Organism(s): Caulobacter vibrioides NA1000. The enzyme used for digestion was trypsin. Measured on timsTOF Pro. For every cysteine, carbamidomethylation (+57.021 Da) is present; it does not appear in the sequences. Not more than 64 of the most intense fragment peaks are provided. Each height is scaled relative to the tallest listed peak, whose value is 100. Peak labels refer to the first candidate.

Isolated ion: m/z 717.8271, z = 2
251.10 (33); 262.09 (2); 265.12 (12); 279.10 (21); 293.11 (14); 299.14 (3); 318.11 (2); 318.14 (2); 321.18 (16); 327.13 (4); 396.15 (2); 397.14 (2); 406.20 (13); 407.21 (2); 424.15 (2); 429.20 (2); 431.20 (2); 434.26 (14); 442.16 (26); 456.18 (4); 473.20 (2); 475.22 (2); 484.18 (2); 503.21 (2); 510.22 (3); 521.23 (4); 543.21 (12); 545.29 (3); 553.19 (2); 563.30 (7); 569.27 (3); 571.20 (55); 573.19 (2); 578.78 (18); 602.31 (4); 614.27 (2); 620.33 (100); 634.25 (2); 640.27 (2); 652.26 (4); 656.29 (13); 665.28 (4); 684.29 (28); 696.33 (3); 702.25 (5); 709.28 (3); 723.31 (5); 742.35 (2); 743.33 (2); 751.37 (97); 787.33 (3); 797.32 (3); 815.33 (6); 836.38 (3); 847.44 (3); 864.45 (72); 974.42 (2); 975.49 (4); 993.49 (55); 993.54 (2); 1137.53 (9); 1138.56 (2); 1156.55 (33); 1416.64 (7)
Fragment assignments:
321.18 y3 +SSK
434.26 y4 +I
563.30 y5 +E
620.33 y6 +G
751.37 y7 +M
864.45 y8 +L
993.49 y9 +E
1156.55 y10 +Y
578.78 y10++
279.10 b2 +DY
442.16 b3 +Y
571.20 b4 +E
684.29 b5 +L
815.33 b6 +M
545.29 y5-H2O
602.31 y6-H2O
975.49 y9-H2O
1138.56 y10-H2O
553.19 b4-H2O
797.32 b6-H2O
251.10 a2
543.21 a4
656.29 a5
787.33 a6
265.12 int(YE-CO)
293.11 int(YE)
299.14 int(YY-CO)
318.11 int(MGE)
327.13 int(YY)
406.20 int(YEL)
569.27 int(YYEL)
Potential peptides: {"DYYELMGEISSK": "99%"}
Formula: C63H95N13O23S | Calculated monoisotopic mass: 1433.6384 Da | Source protein: DUF2170 domain-containing protein (CCNA_02448, A0A0H3C934) | Protein's organism: Caulobacter vibrioides | Observed mass: 1433.640 Da